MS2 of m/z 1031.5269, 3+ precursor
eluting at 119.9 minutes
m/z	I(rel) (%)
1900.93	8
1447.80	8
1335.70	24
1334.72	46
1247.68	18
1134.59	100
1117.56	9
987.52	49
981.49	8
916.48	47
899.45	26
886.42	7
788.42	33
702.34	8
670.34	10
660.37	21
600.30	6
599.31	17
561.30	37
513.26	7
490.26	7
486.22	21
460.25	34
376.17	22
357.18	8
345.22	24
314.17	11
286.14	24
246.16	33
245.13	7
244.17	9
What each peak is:
ion	m/z
y2	246.16
b3	286.14
internal AEL	314.17
y3	345.22
b4	357.18
y4	460.25
b5	486.22
y5	561.30
b6	599.31
y6	660.37
b7	670.34
y7	788.42
b9	886.42
y8-NH3	899.45
y8	916.48
b10-H2O	981.49
y9	987.52
y10-NH3	1117.56
y10	1134.59
y11	1247.68
y12	1334.72
y13	1447.80
Proposed peptides:
1. GEVAELADTINAMTQTLSIFAQQVTDVAR 99%
Modifications: none; Molecular formula: C132H218N36O47S; Calculated mass: 3091.5496 Da; Precursor mass error: +3.0 ppm; Intensity explained: 86%; Backbone bonds with an ion: 18 of 28; Protein: histidine kinase (MXAN_6735, Q1CXM1); Species: Myxococcus xanthus; Measured neutral mass: 3091.559 Da; Residues the ladder does not order: G1-V3, D8-T9, I10-T16, A28-R29

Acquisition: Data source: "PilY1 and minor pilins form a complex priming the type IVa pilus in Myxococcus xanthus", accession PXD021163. The sample under study is from Myxococcus xanthus DK 1622. Recorded for this sample: strain: DK1622 derivative. Proteins were digested with trypsin. Measurements were performed with Q Exactive as the instrument.